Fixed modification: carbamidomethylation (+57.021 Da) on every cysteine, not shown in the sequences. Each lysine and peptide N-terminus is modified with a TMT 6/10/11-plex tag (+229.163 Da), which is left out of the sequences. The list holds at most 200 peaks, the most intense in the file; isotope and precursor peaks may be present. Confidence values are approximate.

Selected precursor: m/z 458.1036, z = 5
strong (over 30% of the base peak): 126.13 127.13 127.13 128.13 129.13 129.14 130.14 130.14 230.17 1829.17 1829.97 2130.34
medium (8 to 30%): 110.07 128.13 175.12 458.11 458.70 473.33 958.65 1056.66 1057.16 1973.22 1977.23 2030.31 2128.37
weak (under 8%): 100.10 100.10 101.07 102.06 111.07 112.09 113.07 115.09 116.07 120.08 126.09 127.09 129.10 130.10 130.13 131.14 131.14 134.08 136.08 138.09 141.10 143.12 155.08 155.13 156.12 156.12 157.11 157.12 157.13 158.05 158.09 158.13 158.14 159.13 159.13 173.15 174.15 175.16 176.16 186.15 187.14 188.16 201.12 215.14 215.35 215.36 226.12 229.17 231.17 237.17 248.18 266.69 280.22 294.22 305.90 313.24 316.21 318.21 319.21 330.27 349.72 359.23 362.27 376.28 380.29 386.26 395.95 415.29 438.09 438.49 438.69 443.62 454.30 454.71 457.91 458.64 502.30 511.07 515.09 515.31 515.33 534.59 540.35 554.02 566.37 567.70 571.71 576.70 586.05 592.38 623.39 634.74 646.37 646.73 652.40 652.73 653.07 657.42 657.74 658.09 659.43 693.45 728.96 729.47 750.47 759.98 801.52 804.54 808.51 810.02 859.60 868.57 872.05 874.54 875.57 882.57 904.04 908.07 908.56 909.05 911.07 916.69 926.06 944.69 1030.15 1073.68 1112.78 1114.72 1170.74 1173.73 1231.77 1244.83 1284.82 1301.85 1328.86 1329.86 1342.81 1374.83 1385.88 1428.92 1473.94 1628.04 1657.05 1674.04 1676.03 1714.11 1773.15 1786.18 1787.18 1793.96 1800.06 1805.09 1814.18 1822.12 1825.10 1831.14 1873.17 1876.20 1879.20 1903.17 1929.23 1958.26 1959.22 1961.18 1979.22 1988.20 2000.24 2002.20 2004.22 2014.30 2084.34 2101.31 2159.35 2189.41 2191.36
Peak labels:
ion	m/z
y1	376.28
y2	473.33
y2²⁺	237.17
y5	958.65
y6	1073.68
y8²⁺	623.39
y9	1342.81
b1²⁺	294.22
b2	944.69
b4	1112.78
b6	1328.86
b6³⁺	443.62
b7	1385.88
b7²⁺	693.45
b8²⁺	728.96
b9	1814.18
y6-NH3	1056.66
a2	916.69
a9	1786.18
parent⁵⁺	458.11
whole tag	230.17
reporter ion	126.13
reporter ion	127.13
reporter ion	127.13
reporter ion	128.13
reporter ion	128.13
reporter ion	129.13
reporter ion	129.14
reporter ion	130.13
reporter ion	130.14
reporter ion	130.14
reporter ion	131.14
reporter ion	131.14
whole tag iso1	231.17
b6 iso1	1329.86
a9 iso1	1787.18
Candidates, best first:
  KKPATDGAKPK: fairly confident, 90%
Mods: only the fixed ones | Precursor mass error: +0.3 ppm | Explained intensity: 48% | Bond coverage: 10 of 10 | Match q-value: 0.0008 | Organism: Homo sapiens | Measured neutral mass: 2285.482 Da

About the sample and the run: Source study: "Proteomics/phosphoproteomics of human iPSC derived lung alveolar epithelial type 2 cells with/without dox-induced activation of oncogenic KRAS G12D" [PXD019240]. In terms of species, the sample is from Homo sapiens. Experimental condition: strain: iPSC line with NKX2-1 GFP and SFTPC tdTomato reporters; material: iPSC-derived alveolar epithelial type 2 cells; genotype: doxycycline-inducible KRAS G12D in AAVS1; extract: whole proteome; tmt mix: doxycycline vs vehicle. Proteins were subjected to digestion with trypsin. Instrument | Q Exactive HF-X. Note that fragments of known charge are reported as if singly charged.